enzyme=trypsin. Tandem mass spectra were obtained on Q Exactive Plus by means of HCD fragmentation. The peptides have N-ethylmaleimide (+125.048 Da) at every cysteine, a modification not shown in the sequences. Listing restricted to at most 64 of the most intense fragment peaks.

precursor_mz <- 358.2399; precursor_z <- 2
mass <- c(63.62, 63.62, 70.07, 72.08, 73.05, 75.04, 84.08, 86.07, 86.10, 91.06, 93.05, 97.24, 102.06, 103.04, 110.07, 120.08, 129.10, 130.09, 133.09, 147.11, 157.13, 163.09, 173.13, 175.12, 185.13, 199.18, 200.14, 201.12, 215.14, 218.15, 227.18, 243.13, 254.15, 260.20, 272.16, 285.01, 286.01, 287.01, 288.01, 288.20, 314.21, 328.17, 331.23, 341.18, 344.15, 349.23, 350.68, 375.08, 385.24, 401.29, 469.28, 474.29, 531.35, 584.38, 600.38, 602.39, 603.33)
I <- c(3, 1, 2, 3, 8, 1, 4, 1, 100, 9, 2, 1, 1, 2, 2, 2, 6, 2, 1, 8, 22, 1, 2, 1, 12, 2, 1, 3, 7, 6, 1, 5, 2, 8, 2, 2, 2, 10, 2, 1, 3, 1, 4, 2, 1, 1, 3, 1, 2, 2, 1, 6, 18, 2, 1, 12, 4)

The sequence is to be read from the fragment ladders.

The precursor has m/z 358.2399 and charge 2+, which gives a neutral mass of 714.465 Da.

The y ladder begins at 19.018 (water plus a proton) and is read from the C-terminus:
y1 147.11: +128.09 = K
y2 218.15: +71.04 = A
y3 331.23: +113.08 = L/I
y5 531.35: +200.12 = maybe L/I + S, or T + V; order not shown
y6 602.39: +71.04 = A
Remaining mass between the last y ion and MH+: 113.08 = L/I

b ions in order from the N-terminus, measured from a proton (1.007):
b2 185.13: +184.12 = maybe A + L/I; order not shown
b3 272.16: +87.03 = S
b4 385.24: +113.08 = L/I
Step from the last b ion to MH+ less water: 312.22 = tentatively R + R

Spectrum assigned to LASLLAK (calc. 714.464 Da). The steps do not tell L from I, so the letters chosen there are not shown by the ladders.

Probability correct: 0.98
Peaks accounted for: {"84.08": "imm. K-NH3", "86.10": "imm. L/I", "129.10": "y1-H2O", "130.09": "y1-NH3", "147.11": "y1", "157.13": "a2", "185.13": "b2", "199.18": "internal-LL-CO", "200.14": "y2-H2O", "201.12": "y2-NH3", "218.15": "y2", "227.18": "internal-LL", "254.15": "b3-H2O", "272.16": "b3", "314.21": "y3-NH3", "331.23": "y3", "349.23": "precursor-H2O 2+", "385.24": "b4", "531.35": "y5", "584.38": "y6-H2O", "602.39": "y6"}